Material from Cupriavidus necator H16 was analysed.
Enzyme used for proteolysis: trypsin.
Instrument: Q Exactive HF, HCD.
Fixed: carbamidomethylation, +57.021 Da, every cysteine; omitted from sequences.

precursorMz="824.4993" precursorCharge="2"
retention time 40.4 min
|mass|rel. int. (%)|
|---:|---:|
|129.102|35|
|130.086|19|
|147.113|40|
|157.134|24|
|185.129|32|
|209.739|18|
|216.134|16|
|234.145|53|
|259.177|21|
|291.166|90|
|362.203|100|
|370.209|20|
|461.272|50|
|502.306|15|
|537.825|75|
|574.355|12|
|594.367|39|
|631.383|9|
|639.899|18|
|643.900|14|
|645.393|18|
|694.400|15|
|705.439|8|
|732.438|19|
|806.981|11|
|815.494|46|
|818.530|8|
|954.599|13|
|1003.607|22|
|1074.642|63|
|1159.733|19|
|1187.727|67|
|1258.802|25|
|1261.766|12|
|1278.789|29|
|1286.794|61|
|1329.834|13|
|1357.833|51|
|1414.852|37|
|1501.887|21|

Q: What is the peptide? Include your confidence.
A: ALGQPARPLVAIVAGSK
Posterior probability: 99%

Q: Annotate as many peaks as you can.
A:
m/z 147.113: y1
m/z 234.145: y2
m/z 291.166: y3
m/z 362.203: y4
m/z 461.272: y5
m/z 574.355: y6
m/z 645.393: y7
m/z 954.599: y10
m/z 1278.789: y13
m/z 639.899: y13^2
m/z 732.438: y15^2
m/z 185.129: b2
m/z 370.209: b4
m/z 694.400: b7
m/z 1003.607: b10
m/z 502.306: b10^2
m/z 1074.642: b11
m/z 537.825: b11^2
m/z 1187.727: b12
m/z 594.367: b12^2
m/z 1286.794: b13
m/z 643.900: b13^2
m/z 1357.833: b14
m/z 1414.852: b15
m/z 1501.887: b16
m/z 129.102: y1-H2O
m/z 130.086: y1-NH3
m/z 216.134: y2-H2O
m/z 1261.766: y13-NH3
m/z 631.383: y13-NH3^2
m/z 157.134: a2
m/z 1159.733: a12
m/z 1258.802: a13
m/z 1329.834: a14
m/z 815.494: p-H2O^2

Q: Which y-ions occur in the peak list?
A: y1, y2, y3, y4, y5, y6, y7, y10, y13 and y15.

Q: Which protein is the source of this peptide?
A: Phosphoglycerate kinase, chromosomal (cbbKC, P50319), residues 198 to 214; number of other genes with the same peptide: 2.

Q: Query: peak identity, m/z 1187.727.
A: The peak at m/z 1187.727 is assigned to b12, which represents the first 12 residues (ALGQPARPLVAI), charge 1+.

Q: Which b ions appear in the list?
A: b2, b4, b7, b10, b11, b12, b13, b14, b15 and b16.